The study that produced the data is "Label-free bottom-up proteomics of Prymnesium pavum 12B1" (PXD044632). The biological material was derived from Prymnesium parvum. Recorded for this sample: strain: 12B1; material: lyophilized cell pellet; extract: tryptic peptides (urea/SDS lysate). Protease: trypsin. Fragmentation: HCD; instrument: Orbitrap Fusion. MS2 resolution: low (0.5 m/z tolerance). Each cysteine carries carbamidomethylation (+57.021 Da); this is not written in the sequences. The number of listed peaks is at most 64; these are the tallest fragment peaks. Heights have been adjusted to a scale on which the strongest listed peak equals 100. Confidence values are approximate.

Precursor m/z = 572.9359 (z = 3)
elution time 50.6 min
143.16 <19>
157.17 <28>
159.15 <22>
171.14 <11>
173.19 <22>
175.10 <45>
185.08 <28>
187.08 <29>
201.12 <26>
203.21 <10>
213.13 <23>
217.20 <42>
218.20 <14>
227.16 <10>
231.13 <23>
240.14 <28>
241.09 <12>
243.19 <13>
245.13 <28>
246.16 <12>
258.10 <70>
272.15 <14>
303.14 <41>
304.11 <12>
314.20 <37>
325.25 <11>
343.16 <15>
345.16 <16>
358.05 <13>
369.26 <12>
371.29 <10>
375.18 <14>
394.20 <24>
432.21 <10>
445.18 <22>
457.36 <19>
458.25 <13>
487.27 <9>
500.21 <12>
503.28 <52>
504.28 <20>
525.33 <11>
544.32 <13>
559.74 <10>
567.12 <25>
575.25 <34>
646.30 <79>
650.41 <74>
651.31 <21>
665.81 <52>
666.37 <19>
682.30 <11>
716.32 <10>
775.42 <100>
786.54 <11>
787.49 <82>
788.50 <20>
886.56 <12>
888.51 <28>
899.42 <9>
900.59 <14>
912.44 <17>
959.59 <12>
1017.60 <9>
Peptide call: EEKPDTMVHFAEQR
Conf.: near certain
Other candidates: nothing close
PTMs: none
Calculated monoisotopic mass: 1715.7937 Da
Mass error: -4.6 ppm
Bonds covered: 10 of 13
Protein: NAD-dependent epimerase/dehydratase domain-containing protein (AB1Y20_016626, A0AB34ID10)
Position in protein: 138-151
Peak identities: {"157.17": "y1-H2O", "175.10": "y1", "231.13": "a2", "303.14": "y2", "369.26": "b3-H2O", "432.21": "y3", "503.28": "y4", "504.28": "y4 isotope", "559.74": "y9++", "567.12": "parent-H2O+++", "650.41": "y5", "651.31": "y5 isotope", "665.81": "y11++", "682.30": "b6-H2O", "787.49": "y6", "788.50": "y6 isotope", "886.56": "y7", "1017.60": "y8"}